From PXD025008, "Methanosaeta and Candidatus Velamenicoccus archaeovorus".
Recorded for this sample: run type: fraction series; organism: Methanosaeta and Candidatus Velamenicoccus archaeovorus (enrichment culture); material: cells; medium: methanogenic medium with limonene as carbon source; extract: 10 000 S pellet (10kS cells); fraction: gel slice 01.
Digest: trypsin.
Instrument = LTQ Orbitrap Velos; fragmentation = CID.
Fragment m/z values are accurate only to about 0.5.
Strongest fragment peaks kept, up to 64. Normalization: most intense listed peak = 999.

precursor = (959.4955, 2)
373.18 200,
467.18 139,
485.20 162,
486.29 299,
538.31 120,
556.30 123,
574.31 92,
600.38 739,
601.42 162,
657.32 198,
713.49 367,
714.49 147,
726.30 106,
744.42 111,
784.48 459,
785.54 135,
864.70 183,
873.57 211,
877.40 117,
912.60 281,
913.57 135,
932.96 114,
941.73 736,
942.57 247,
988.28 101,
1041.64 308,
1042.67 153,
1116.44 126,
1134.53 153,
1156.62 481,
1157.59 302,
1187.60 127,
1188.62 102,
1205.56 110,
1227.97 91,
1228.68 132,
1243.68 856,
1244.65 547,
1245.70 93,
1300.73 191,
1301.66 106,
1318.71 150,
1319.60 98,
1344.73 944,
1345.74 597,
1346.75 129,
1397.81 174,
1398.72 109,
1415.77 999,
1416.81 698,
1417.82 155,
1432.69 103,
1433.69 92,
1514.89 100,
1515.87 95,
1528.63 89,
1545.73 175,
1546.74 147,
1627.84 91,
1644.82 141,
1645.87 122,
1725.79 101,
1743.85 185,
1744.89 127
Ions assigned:
mz,ion
373.18,y3 +VVR
486.29,y4 +L
600.38,y5 +N
713.49,y6 +L
784.48,y7 +A
912.60,y8 +Q
1041.64,y9 +E
1156.62,y10 +D
1243.68,y11 +S
1344.73,y12 +T
1415.77,y13 +A
1514.89,y14 +V
873.57,y17++ +SGS
574.31,b7
877.40,b10 +TSD
1134.53,b12 +EQ
1205.56,b13 +A
1318.71,b14 +L
1432.69,b15 +N
1545.73,b16 +L
1644.82,b17 +V
1743.85,b18 +V
485.20,b6-H2O
556.30,b7-H2O
657.32,b8-H2O
744.42,b9-H2O
1116.44,b12-H2O
1187.60,b13-H2O
1528.63,b16-NH3
1627.84,b17-NH3
1725.79,b18-H2O
601.42,y5 M+1
714.49,y6 M+1
785.54,y7 M+1
913.57,y8 M+1
1042.67,y9 M+1
1157.59,y10 M+1
1188.62,b13-H2O M+1
1244.65,y11 M+1
1319.60,b14 M+1
1345.74,y12 M+1
1416.81,y13 M+1
1433.69,b15 M+1
1515.87,y14 M+1
1546.74,b16 M+1
1645.87,b17 M+1
1744.89,b18 M+1
Putative peptide: ATSGSVATSDEQALNLVVR (confidence 99%)
Formula: C79H136N24O31 | Precursor error: -2.0 ppm | Explained intensity: 81% | Precursor neutral mass: 1916.976 Da